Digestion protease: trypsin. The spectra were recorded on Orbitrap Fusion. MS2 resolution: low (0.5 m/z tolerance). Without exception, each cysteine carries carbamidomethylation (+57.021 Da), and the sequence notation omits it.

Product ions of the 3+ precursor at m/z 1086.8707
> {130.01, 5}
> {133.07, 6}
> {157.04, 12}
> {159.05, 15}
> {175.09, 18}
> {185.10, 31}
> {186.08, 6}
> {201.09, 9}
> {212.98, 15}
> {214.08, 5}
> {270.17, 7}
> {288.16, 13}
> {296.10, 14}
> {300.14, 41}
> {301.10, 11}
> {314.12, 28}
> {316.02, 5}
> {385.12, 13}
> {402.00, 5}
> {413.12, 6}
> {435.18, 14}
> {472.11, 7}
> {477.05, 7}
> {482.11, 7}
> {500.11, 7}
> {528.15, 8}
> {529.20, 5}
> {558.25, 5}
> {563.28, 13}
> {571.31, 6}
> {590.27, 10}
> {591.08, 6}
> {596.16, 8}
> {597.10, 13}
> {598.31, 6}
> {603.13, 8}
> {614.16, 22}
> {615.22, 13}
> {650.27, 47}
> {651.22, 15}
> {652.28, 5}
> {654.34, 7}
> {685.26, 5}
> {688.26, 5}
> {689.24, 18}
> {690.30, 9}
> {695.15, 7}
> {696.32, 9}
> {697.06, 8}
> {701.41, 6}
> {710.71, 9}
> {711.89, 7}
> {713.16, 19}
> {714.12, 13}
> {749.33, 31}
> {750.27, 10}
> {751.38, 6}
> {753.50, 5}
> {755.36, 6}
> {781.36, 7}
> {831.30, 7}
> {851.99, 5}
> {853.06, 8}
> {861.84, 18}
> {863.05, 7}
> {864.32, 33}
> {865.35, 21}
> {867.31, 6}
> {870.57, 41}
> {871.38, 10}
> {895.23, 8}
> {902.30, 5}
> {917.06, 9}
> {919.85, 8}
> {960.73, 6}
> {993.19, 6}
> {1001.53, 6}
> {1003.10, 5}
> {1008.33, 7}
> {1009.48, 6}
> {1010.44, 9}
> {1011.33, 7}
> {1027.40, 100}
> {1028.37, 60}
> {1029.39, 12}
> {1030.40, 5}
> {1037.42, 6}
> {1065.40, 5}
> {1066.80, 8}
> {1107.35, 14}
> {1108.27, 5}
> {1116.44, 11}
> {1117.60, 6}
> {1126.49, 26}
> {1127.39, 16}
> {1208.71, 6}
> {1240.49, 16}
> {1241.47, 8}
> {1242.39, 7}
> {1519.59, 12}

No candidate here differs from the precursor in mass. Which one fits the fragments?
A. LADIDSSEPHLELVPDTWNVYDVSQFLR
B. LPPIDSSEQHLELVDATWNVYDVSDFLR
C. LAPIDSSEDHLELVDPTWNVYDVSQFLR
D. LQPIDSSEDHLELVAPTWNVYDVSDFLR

A: LADIDSSEPHLELVPDTWNVYDVSQFLR. Looking at matched b and y ions, we get 28 for A, 5 for B, 24 for C and 6 for D.

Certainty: 0.99
Peak identities: 157.04 = a2 or y1-H2O, 159.05 = immonium W, 175.09 = y1, 185.10 = b2, 270.17 = y2-H2O, 288.16 = y2, 300.14 = b3, 385.12 = a4, 413.12 = b4, 435.18 = y3, 528.15 = b5, 563.28 = y4, 650.27 = y5, 651.22 = y5 iso1, 654.34 = b12++, 710.71 = b13++, 749.33 = y6, 750.27 = y6 iso1, 831.30 = b8, 861.84 = y14-NH3++ or y14-H2O++, 864.32 = y7, 865.35 = y7 iso1, 870.57 = y14++, 917.06 = b17++, 919.85 = y15++, 1010.44 = y8-NH3 or b18++, 1027.40 = y8, 1028.37 = y8 iso1, 1037.42 = a10, 1065.40 = b10, 1116.44 = b20++, 1126.49 = y9, 1127.39 = y9 iso1, 1240.49 = y10, 1241.47 = y10 iso1, 1519.59 = b14